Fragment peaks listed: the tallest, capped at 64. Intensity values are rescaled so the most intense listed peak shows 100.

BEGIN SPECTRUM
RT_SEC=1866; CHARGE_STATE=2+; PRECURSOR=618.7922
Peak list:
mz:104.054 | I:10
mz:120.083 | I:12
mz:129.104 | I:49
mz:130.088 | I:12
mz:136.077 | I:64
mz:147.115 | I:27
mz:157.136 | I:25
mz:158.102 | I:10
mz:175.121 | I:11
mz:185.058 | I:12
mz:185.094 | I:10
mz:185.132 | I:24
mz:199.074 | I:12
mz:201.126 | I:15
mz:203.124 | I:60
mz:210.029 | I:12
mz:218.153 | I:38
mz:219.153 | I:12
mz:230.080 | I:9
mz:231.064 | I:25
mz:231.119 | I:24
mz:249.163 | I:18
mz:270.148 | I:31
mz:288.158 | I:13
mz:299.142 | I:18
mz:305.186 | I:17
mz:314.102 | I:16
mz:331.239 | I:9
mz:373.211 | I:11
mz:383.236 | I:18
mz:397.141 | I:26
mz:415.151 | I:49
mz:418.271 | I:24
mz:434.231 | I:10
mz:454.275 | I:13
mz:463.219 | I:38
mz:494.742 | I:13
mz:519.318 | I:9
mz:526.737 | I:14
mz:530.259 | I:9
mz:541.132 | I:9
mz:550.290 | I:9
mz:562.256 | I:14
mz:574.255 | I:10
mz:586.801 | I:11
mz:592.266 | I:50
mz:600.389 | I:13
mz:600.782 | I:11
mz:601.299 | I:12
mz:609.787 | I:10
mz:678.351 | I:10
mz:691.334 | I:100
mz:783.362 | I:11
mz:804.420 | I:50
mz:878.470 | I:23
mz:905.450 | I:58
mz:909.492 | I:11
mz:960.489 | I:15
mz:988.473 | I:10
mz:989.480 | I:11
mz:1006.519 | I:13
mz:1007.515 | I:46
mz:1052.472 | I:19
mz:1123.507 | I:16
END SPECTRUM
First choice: DN(deam)TTIVEGSGDK, 0.98
Formula: C49H81N13O24
Precursor mass error: +14.6 ppm
Intensity explained: 34%
Bond coverage: 6 of 11
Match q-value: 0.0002
Precursor neutral mass: 1235.570 Da
Order not fixed by the main ion series: D1-N2, G8-D11
Matched peaks:
ion	m/z
y1+ +K	147.115
y5+	463.219
y6+ +E	592.266
y7+ +V	691.334
y8+ +I	804.420
y10+ +TT	1006.519
b2+ +DN(deam)	231.064
y1-H2O+	129.104
y1-NH3+	130.088
y6-H2O+	574.255
y10-NH3+	989.480
b3-H2O+	314.102
b4-H2O+	415.151
p-H2O++	609.787

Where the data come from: Digestion: trypsin. Acquisition: HCD on Q Exactive HF-X.